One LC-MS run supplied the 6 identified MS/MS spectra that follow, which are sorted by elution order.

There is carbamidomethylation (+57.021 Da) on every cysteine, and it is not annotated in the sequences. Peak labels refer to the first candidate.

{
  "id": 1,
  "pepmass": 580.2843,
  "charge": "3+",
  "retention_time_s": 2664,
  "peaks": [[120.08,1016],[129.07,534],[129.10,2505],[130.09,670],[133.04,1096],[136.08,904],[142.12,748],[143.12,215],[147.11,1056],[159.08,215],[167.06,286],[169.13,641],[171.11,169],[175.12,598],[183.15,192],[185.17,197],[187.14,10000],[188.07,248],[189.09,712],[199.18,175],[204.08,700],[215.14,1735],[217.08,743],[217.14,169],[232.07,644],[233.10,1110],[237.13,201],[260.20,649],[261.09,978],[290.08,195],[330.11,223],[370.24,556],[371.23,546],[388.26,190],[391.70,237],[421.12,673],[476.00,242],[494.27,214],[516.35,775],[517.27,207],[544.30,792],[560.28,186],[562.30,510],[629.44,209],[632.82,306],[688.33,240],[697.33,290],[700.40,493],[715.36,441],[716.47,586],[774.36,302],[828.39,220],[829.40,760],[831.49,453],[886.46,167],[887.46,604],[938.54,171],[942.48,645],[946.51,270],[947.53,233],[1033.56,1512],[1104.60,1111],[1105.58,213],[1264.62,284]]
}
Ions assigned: 129.10 is y1-H2O, 130.09 is y1-NH3, 133.04 is imm C(cam), 147.11 is y1, 159.08 is int AS, 187.14 is a2, 204.08 is int CA-CO, 215.14 is b2, 232.07 is int CA, 233.10 is int ME-CO, 260.20 is y2, 261.09 is int ME, 290.08 is int EC, 370.24 is y3-H2O, 371.23 is y3-NH3, 388.26 is y3, 421.12 is int MEC, 516.35 is y4, 517.27 is y9++, 629.44 is y5, 632.82 is y11++, 688.33 is y12-H2O++, 697.33 is y12++, 716.47 is y6, 831.49 is y7, 946.51 is y8, 1033.56 is y9, 1104.60 is y10, 1264.62 is y11
Sequence: TIMECASDDSIKQIK, confident
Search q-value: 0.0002; Measured neutral mass: 1737.831 Da

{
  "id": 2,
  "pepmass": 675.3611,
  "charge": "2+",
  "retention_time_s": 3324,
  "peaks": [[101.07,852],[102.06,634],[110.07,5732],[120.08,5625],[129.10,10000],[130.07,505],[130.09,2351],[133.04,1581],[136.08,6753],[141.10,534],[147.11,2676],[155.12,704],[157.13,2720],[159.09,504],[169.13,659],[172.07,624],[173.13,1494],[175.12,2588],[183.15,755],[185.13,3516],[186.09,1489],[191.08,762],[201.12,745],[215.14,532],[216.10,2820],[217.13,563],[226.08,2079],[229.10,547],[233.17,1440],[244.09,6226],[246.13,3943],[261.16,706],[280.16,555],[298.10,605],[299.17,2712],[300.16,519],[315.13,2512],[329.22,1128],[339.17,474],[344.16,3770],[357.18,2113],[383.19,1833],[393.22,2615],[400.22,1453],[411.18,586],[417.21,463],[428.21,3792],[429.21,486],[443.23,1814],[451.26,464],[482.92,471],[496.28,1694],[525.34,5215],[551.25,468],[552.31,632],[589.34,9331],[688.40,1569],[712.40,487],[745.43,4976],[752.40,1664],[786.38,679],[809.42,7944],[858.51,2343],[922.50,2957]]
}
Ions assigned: 102.06 is imm E, 129.10 is y1-H2O, 130.09 is y1-NH3, 136.08 is imm Y, 147.11 is y1, 157.13 is a2, 185.13 is b2, 299.17 is b3, 300.16 is int EIG, 315.13 is int ANE, 329.22 is y3-CH4SO, 339.17 is int NEI-H2O, 344.16 is int PVM(+15.99), 357.18 is int NEI, 393.22 is y3, 400.22 is a4, 417.21 is int GYPV, 428.21 is b4, 443.23 is int PVM(+15.99)V, 525.34 is y5-CH4SO, 589.34 is y5, 688.40 is y6-CH4SO, 745.43 is y7-CH4SO, 752.40 is y6, 809.42 is y7, 858.51 is y8-CH4SO, 922.50 is y8
Sequence: LANEIGYPVM(+15.99)VK, confident
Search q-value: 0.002; Measured neutral mass: 1348.708 Da

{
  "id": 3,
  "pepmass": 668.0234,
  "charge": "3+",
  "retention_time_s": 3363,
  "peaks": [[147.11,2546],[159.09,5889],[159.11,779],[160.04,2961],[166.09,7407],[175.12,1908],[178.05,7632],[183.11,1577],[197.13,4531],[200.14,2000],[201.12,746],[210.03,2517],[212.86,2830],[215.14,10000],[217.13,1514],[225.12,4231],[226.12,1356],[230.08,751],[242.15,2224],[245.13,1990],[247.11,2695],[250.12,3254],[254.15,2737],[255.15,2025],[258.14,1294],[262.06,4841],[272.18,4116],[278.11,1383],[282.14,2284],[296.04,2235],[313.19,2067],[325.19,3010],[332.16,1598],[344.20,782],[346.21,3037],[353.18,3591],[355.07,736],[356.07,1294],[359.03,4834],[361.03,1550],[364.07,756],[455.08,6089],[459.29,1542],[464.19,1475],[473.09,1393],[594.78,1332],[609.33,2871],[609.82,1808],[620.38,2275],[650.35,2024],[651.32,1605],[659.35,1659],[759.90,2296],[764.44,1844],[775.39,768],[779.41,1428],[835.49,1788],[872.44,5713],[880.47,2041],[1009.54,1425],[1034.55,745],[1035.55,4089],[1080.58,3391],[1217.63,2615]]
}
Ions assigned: 147.11 is y1, 215.14 is a2, 225.12 is b2-H2O, 242.15 is int LGA, 258.14 is y2-NH3, 282.14 is b3-H2O, 313.19 is int IAQ, 346.21 is y3, 353.18 is b4-H2O, 459.29 is y4, 609.33 is y11++, 650.35 is y12-NH3++, 759.90 is y14++, 880.47 is y17++, 1009.54 is y9, 1080.58 is y10, 1217.63 is y11
Sequence: ELGALAMVHAENGHLIAQK, probable
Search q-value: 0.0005; Measured neutral mass: 2001.048 Da

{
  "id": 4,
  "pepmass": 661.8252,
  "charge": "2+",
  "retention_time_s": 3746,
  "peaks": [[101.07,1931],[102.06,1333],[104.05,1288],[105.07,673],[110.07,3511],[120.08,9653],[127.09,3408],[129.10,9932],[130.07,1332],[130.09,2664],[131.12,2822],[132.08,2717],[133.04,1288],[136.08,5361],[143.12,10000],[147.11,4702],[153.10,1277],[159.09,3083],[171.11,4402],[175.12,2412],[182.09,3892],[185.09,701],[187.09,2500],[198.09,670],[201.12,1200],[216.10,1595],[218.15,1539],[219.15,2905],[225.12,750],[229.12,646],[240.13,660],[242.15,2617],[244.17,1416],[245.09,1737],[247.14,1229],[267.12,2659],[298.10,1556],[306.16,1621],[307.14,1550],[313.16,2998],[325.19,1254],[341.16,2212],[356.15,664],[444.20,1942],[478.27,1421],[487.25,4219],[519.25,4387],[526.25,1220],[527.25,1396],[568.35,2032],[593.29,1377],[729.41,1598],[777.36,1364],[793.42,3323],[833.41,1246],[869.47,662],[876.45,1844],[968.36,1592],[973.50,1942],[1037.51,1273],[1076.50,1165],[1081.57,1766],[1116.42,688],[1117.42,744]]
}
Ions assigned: 104.05 is imm M, 129.10 is y1-H2O, 130.09 is y1-NH3, 143.12 is a2, 147.11 is y1, 153.10 is b2-H2O, 171.11 is b2, 201.12 is y2-NH3, 218.15 is y2, 478.27 is y4, 487.25 is y9-CH4SO++, 519.25 is y9++, 593.29 is y5, 729.41 is y7-CH4SO, 793.42 is y7, 876.45 is y8-CH4SO, 973.50 is y9-CH4SO, 1037.51 is y9
Sequence: GIDPM(+15.99)SLDM(+15.99)LAK, probable
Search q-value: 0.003; Measured neutral mass: 1321.636 Da

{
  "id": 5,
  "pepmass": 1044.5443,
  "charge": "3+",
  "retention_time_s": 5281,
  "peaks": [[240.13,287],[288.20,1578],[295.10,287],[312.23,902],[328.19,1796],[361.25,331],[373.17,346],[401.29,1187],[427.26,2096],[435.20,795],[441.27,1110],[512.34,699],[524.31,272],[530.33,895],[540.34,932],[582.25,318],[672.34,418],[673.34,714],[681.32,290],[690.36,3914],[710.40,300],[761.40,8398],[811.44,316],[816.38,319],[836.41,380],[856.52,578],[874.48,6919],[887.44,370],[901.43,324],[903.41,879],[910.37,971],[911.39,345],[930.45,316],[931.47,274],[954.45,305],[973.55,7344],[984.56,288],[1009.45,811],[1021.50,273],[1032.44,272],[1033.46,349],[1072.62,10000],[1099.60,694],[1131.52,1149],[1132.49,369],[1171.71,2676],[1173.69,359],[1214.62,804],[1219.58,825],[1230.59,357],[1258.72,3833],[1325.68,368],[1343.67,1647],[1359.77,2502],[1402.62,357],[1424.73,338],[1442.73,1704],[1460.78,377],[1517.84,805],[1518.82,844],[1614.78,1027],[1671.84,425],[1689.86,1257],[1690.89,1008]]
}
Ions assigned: 288.20 is y2, 312.23 is b3, 328.19 is int LVD, 401.29 is y3, 427.26 is b4, 441.27 is int LVDI, 512.34 is a5, 530.33 is y4, 540.34 is b5, 672.34 is b12++, 673.34 is y5-NH3, 690.36 is y5, 761.40 is y6, 836.41 is b16++, 856.52 is b8, 874.48 is y7, 973.55 is y8, 984.56 is b9, 1021.50 is b20-H2O++, 1072.62 is y9, 1099.60 is b10, 1214.62 is b11, 1258.72 is y11, 1343.67 is b12, 1359.77 is y12, 1424.73 is b13-H2O, 1442.73 is b13, 1517.84 is y14, 1614.78 is b15
Sequence: VLVDISKTQDDEVGDGTTSVVVLACELLR, confident
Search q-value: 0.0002; Measured neutral mass: 3130.611 Da

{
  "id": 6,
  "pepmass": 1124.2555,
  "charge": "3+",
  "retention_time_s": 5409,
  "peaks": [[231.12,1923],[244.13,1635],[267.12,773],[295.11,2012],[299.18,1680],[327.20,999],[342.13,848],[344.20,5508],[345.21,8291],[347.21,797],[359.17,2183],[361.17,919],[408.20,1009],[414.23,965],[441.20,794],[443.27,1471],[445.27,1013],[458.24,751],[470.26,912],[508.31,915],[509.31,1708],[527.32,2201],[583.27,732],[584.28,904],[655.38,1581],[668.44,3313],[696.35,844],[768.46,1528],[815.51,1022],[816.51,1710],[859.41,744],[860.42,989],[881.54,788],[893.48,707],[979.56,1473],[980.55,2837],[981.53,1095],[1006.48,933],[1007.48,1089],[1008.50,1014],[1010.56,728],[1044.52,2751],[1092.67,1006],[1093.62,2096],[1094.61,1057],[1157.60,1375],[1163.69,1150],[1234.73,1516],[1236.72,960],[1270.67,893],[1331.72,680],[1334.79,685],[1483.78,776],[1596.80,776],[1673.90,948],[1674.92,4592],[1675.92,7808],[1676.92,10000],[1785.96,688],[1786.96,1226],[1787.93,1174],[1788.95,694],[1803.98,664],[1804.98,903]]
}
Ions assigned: 414.23 is b4, 508.31 is y4, 509.31 is b5-H2O, 527.32 is b5, 655.38 is b6, 768.46 is b7, 881.54 is b8, 1044.52 is y10, 1157.60 is y11, 1483.78 is b13, 1596.80 is y15-CH4SO
Sequence: VADKIQLIENMLDKVNEM(+15.99)IIGGGM(+15.99)AFTFLK, probable
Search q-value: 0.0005; Measured neutral mass: 3369.745 Da

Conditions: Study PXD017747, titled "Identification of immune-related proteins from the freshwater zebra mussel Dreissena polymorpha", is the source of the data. Sample source (organism): Dreissena polymorpha. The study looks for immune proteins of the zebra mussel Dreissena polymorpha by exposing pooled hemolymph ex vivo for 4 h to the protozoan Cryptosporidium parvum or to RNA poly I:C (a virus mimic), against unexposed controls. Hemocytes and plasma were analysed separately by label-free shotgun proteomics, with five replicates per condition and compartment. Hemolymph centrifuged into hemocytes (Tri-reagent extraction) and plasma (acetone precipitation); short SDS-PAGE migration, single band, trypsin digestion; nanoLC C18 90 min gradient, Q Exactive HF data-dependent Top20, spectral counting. The proteins had been digested by trypsin. Source instrument: Q Exactive HF.